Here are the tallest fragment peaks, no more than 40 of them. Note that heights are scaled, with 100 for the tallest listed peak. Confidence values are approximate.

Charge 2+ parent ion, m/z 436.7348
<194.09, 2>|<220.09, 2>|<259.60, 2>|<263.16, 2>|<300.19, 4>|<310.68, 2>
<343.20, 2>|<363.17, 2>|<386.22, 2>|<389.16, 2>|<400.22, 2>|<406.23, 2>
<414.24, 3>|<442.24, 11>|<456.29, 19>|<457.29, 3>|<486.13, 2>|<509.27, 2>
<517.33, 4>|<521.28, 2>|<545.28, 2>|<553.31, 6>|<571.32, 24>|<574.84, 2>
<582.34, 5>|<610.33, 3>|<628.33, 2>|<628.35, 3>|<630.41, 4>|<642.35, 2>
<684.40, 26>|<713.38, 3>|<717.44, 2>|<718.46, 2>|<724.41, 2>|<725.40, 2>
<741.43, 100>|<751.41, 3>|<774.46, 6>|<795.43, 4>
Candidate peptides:
1. MGLDRPAL - confident, 99%
Mods: none
Elemental formula: C37H65N11O11S
Precursor mass error: -4.0 ppm
Matched intensity: 70%
Backbone bonds with an ion: 5 of 7
Protein: phosphoenolpyruvate--protein phosphotransferase (ptsP, A0A0H3C823)
Residues: 541-548
Stretches of unproven order: P6-L8
Interpreted peaks: y3 300.19, int GLDR 442.24, y4 456.29, y5-H2O 553.31, y5 571.32, y6 684.40, y7 741.43

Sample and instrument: The sample material stems from Caulobacter vibrioides NA1000. Sample details: strain: NA1000; material: whole cells. The proteins underwent trypsin digestion. Data acquired on timsTOF Pro.